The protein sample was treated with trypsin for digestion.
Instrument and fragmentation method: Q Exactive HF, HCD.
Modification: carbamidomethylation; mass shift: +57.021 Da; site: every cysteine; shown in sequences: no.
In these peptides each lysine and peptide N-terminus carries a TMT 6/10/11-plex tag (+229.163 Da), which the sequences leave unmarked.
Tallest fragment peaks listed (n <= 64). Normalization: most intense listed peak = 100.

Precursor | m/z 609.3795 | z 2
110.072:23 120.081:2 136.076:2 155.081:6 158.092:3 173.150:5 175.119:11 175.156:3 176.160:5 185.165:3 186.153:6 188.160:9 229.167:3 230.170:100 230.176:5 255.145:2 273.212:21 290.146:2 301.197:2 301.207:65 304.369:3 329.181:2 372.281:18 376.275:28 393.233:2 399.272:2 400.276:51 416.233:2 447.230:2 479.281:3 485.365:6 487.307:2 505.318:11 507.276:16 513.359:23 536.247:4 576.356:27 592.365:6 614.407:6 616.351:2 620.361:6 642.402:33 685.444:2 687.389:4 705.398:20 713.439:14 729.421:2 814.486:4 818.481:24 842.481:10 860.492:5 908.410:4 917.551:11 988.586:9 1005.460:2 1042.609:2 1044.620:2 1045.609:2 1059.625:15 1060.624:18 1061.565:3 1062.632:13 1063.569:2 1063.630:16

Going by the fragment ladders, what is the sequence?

The precursor ion (m/z 609.3795, charge 2+) has a neutral mass of 1216.744 Da.

The y series goes from the C-terminus, and its starting value is water plus a proton (19.018):
y1 376.275: +357.257 = K(+229.16)
y2 505.318: +129.043 = E
y3 576.356: +71.038 = A
y4 705.398: +129.042 = E
y5 818.481: +113.083 = L/I
y6 917.551: +99.070 = V
MH+ - last y ion: 300.20 = A with the terminal +229.16

Take a proton (1.007) as the start and read the b series from the N-terminus:
b1 301.207: +300.200 = A with the terminal +229.16
b2 400.276: +99.069 = V
b3 513.359: +113.083 = L/I
b4 642.402: +129.043 = E
b5 713.439: +71.037 = A
b6 842.481: +129.042 = E
Whole peptide (MH+, less water) minus the last b ion: 357.26 = K(+229.16)

Match: AVIEAEK, calculated mass 1216.743 Da. Telling L from I takes more than these masses.

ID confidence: 99%
Assigned peaks: 230.170 = cleaved tag; 273.212 = a1+; 301.207 = b1+; 372.281 = a2+; 376.275 = y1+; 400.276 = b2+; 485.365 = a3+; 487.307 = y2-H2O+; 505.318 = y2+; 513.359 = b3+; 576.356 = y3+; 614.407 = a4+; 642.402 = b4+; 685.444 = a5+; 687.389 = y4-H2O+; 705.398 = y4+; 713.439 = b5+; 814.486 = a6+; 818.481 = y5+; 842.481 = b6+; 917.551 = y6+